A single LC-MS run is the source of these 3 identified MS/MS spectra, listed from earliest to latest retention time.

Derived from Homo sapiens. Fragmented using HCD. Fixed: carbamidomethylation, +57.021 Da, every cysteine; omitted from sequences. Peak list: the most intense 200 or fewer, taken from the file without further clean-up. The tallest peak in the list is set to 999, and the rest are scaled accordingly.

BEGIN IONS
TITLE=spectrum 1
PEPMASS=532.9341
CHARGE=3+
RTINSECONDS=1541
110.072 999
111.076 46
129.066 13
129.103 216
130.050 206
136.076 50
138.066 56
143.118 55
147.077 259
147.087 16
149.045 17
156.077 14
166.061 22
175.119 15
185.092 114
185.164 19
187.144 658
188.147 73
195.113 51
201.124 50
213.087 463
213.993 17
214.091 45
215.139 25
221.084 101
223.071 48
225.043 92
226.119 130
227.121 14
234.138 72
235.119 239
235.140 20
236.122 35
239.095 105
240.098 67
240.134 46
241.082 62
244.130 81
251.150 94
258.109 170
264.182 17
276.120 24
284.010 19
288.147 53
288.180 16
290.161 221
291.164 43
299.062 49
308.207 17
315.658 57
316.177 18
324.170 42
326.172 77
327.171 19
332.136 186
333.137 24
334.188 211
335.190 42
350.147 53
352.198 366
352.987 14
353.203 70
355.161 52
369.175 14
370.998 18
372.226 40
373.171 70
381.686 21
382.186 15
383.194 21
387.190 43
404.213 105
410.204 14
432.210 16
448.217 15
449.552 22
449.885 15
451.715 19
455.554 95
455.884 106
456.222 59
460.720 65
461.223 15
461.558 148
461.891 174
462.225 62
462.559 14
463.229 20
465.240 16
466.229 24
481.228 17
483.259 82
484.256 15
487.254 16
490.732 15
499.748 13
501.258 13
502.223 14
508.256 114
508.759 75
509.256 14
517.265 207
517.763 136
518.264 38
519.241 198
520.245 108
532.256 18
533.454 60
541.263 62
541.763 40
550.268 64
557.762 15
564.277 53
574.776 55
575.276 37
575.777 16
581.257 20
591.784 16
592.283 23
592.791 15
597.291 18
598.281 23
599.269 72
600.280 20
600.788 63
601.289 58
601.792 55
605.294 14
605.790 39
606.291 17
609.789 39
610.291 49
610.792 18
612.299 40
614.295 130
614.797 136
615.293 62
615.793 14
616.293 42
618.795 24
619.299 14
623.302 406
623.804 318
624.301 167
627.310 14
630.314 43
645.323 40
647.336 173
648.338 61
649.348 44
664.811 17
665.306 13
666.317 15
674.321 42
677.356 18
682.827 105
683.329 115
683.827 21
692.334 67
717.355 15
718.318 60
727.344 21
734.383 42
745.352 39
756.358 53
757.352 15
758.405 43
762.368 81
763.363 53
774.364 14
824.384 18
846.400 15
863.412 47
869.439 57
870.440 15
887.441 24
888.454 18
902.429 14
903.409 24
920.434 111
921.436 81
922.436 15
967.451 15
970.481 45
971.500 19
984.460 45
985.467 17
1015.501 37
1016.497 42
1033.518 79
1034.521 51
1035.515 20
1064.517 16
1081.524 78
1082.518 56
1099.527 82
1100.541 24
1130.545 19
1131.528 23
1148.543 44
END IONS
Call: TLHPDLGTDKDKEQ
Match probability: 0.99
Mods: none
Calculated monoisotopic mass: 1595.7791 Da
Annotated peaks:
- imm H, 110.07
- imm H isotope, 111.08
- y1-H2O+, 129.07
- y1-NH3+, 130.05
- y1+, 147.08
- internal PD-CO, 185.09
- a2+, 187.14
- a2+ isotope, 188.15
- internal PD, 213.09
- internal PD isotope, 214.09
- b2+, 215.14
- internal HP, 235.12
- internal HP isotope, 236.12
- internal DK, 244.13
- internal LH, 251.15
- y2-H2O+, 258.11
- y2+, 276.12
- y5-NH3++, 315.66
- y5++, 324.17
- internal PDL, 326.17
- b3-H2O+, 334.19
- b3-H2O+ isotope, 335.19
- internal HPD, 350.15
- b3+, 352.20
- b3+ isotope, 353.20
- internal KDK, 372.23
- y6-NH3++, 373.17
- y6++, 381.69
- y6++ isotope, 382.19
- internal PDLG, 383.19
- y3-NH3+, 387.19
- y3+, 404.21
- y7++, 432.21
- y8-H2O++, 451.72
- y8++, 460.72
- y8++ isotope, 461.22
- y12+++, 461.56
- y12+++ isotope, 461.89
- y12+++ 2nd isotope, 462.23
- y12+++ 3rd isotope, 462.56
- internal LHPD, 463.23
- internal DKDK, 487.25
- y9-H2O++, 508.26
- y9-H2O++ isotope, 508.76
- y9-H2O++ 2nd isotope, 509.26
- y9++, 517.27
- y9++ isotope, 517.76
- y9++ 2nd isotope, 518.26
- y4+, 519.24
- y4+ isotope, 520.25
- b5+, 564.28
- y10++, 574.78
- y10++ isotope, 575.28
- y10++ 2nd isotope, 575.78
- b11++, 597.29
- internal PDLGTD, 599.27
- y11-H2O++, 614.30
- y11-H2O++ isotope, 614.80
- y11-H2O++ 2nd isotope, 615.29
- y11-H2O++ 3rd isotope, 615.79
- y11++, 623.30
- y11++ isotope, 623.80
- y11++ 2nd isotope, 624.30
- y5-NH3+, 630.31
- y5+, 647.34
- y5+ isotope, 648.34
- b6+, 677.36
- y12-H2O++, 682.83
- y12-H2O++ isotope, 683.33
- y12-H2O++ 2nd isotope, 683.83
- b13-NH3++, 717.36
- b7+, 734.38
- y6+, 762.37
- y7+, 863.41
- y8-H2O+, 902.43
- y8-NH3+, 903.41
- y8+, 920.43
- y8+ isotope, 921.44
- y8+ 2nd isotope, 922.44
- y9-H2O+, 1015.50
- y9-NH3+, 1016.50
- y9+, 1033.52
- y9+ isotope, 1034.52
- y9+ 2nd isotope, 1035.52
- y10-NH3+, 1131.53
- y10+, 1148.54

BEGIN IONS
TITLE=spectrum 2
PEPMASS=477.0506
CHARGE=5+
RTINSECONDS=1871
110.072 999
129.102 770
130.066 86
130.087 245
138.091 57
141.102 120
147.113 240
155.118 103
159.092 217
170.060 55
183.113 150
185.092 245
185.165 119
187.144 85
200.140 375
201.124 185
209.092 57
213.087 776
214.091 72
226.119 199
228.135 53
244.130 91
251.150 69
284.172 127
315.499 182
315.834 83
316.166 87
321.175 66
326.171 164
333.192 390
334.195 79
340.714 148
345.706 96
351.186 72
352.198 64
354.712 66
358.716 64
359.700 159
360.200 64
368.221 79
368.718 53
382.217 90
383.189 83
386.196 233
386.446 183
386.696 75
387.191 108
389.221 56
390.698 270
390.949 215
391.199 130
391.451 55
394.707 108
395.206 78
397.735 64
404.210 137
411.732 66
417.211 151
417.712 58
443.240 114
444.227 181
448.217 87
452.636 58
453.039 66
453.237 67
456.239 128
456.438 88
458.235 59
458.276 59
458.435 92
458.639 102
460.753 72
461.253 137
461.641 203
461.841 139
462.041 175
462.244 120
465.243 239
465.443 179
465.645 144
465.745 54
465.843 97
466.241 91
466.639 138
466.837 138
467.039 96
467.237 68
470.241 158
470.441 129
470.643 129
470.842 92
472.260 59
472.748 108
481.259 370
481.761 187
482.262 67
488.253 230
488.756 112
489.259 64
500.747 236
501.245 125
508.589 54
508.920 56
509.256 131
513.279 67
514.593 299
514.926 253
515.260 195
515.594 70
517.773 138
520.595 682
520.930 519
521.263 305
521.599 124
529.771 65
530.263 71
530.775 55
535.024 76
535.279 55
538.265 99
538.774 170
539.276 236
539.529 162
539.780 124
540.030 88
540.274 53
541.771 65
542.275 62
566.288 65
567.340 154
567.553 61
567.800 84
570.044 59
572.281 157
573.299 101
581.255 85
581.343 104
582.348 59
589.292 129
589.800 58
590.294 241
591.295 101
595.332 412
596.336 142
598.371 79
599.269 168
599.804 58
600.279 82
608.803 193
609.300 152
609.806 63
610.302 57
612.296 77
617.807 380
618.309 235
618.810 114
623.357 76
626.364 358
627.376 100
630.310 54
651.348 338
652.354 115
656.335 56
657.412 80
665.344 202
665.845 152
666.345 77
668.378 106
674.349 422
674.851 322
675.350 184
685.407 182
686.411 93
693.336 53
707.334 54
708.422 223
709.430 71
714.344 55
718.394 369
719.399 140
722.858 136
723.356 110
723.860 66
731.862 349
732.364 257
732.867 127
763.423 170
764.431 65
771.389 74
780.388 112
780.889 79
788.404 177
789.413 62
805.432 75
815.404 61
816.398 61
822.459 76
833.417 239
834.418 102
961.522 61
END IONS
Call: [Carbamyl]-VSLKTLHPDLGTDKDKEQWK
Match probability: 0.90
Mods: carbamylation on the N-terminus
Calculated monoisotopic mass: 2380.2387 Da
Annotated peaks:
- imm H, 110.07
- y1-H2O+, 129.10
- y1-NH3+, 130.09
- y1+, 147.11
- imm W, 159.09
- y2-NH3+, 316.17
- y7+++, 321.18
- internal PDL, 326.17
- y2+, 333.19
- y2+ isotope, 334.20
- y5-NH3++, 351.19
- internal TLH, 352.20
- y5++, 359.70
- y5++ isotope, 360.20
- y6++, 417.21
- y6++ isotope, 417.71
- y3-H2O+, 443.24
- y3-NH3+, 444.23
- y3+, 461.25
- y7-NH3++, 472.75
- y7++, 481.26
- y7++ isotope, 481.76
- y7++ 2nd isotope, 482.26
- y13+++, 520.60
- y13+++ isotope, 520.93
- y13+++ 2nd isotope, 521.26
- y13+++ 3rd isotope, 521.60
- y8-H2O++, 529.77
- y8-NH3++, 530.26
- y8++, 538.77
- y4-H2O+, 572.28
- y9++, 589.29
- y4+, 590.29
- y4+ isotope, 591.30
- internal PDLGTD, 599.27
- y10-H2O++, 608.80
- y10-H2O++ isotope, 609.30
- y10-H2O++ 2nd isotope, 609.81
- y10-H2O++ 3rd isotope, 610.30
- y10++, 617.81
- y10++ isotope, 618.31
- y10++ 2nd isotope, 618.81
- y11-H2O++, 665.34
- y11-H2O++ isotope, 665.85
- y11-H2O++ 2nd isotope, 666.35
- y11++, 674.35
- y11++ isotope, 674.85
- y11++ 2nd isotope, 675.35
- y5+, 718.39
- y5+ isotope, 719.40
- y12-H2O++, 722.86
- y12-H2O++ isotope, 723.36
- y12-H2O++ 2nd isotope, 723.86
- y12++, 731.86
- y12++ isotope, 732.36
- y12++ 2nd isotope, 732.87
- y13-H2O++, 771.39
- y13++, 780.39
- y13++ isotope, 780.89
- y6-H2O+, 815.40
- y6+, 833.42
- y6+ isotope, 834.42

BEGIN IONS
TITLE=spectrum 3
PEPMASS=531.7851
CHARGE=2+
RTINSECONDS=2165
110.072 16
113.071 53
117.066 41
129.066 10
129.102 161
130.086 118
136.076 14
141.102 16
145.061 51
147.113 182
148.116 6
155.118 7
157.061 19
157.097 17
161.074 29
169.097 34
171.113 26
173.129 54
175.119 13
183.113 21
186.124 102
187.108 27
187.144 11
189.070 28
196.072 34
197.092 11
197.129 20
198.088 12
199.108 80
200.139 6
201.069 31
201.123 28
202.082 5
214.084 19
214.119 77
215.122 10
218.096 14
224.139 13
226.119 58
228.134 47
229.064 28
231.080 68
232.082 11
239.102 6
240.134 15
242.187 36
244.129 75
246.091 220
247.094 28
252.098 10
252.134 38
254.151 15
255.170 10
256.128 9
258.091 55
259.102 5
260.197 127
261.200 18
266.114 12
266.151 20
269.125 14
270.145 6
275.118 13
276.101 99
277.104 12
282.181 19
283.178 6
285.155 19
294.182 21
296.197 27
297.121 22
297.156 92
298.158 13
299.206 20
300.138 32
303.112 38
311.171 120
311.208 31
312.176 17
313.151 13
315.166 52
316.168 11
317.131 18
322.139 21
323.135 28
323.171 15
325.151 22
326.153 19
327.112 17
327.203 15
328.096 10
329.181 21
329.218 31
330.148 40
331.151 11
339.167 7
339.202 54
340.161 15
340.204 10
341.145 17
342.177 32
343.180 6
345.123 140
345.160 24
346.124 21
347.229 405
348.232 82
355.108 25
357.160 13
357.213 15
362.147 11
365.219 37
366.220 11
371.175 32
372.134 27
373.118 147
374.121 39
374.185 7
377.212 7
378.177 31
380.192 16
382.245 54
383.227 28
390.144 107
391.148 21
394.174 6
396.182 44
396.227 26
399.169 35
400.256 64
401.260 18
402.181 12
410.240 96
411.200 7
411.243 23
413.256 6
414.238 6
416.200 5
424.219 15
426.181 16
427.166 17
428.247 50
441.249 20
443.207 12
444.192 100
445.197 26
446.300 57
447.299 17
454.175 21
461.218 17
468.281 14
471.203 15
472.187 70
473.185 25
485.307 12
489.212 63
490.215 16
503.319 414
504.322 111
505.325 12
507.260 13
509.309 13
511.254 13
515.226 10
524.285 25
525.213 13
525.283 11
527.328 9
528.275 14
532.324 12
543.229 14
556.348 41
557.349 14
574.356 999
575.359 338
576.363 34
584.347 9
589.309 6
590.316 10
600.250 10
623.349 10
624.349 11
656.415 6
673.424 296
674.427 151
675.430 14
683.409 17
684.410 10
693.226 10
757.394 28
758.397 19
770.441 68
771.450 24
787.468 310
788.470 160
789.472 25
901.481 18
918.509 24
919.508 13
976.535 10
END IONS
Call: SGMNVAGVSLK
Match probability: 0.99
Mods: none
Calculated monoisotopic mass: 1061.5539 Da
Annotated peaks:
- a2+, 117.07
- internal AG, 129.07
- y1-H2O+, 129.10
- y1-NH3+, 130.09
- b2+, 145.06
- y1+, 147.11
- y1+ isotope, 148.12
- internal GV, 157.10
- internal GM-CO, 161.07
- internal VS-H2O, 169.10
- internal VA, 171.11
- internal SL-CO, 173.13
- internal SL-H2O, 183.11
- internal NV-CO, 186.12
- internal VS, 187.11
- internal GM, 189.07
- internal SL, 201.12
- internal NV, 214.12
- internal NV isotope, 215.12
- internal MN-CO, 218.10
- internal GVS-H2O, 226.12
- internal VAG, 228.13
- y2-H2O+, 242.19
- internal GVS, 244.13
- internal MN, 246.09
- internal MN isotope, 247.09
- b3-H2O+, 258.09
- y2+, 260.20
- y2+ isotope, 261.20
- b3+, 276.10
- b3+ isotope, 277.10
- internal NVA, 285.16
- internal GMN, 303.11
- internal AGVS, 315.17
- internal AGVS isotope, 316.17
- internal VAGV, 327.20
- y3-H2O+, 329.22
- internal NVAG, 342.18
- internal NVAG isotope, 343.18
- internal MNV, 345.16
- y3+, 347.23
- y3+ isotope, 348.23
- internal GVSL, 357.21
- a4+, 362.15
- b4-H2O+, 372.13
- b4-NH3+, 373.12
- b4-NH3+ isotope, 374.12
- b4+, 390.14
- b4+ isotope, 391.15
- internal GMNV, 402.18
- internal MNVA, 416.20
- y4+, 446.30
- y4+ isotope, 447.30
- a5+, 461.22
- b5-H2O+, 471.20
- b5-NH3+, 472.19
- y5-H2O+, 485.31
- b5+, 489.21
- b5+ isotope, 490.22
- y5+, 503.32
- y5+ isotope, 504.32
- y5+ 2nd isotope, 505.33
- b6-NH3+, 543.23
- y6-H2O+, 556.35
- y6-H2O+ isotope, 557.35
- y6+, 574.36
- y6+ isotope, 575.36
- y6+ 2nd isotope, 576.36
- b7-NH3+, 600.25
- y7+, 673.42
- y7+ isotope, 674.43
- y7+ 2nd isotope, 675.43
- y8-NH3+, 770.44
- y8-NH3+ isotope, 771.45
- y8+, 787.47
- y8+ isotope, 788.47
- y8+ 2nd isotope, 789.47
- y9-NH3+, 901.48
- y9+, 918.51
- y9+ isotope, 919.51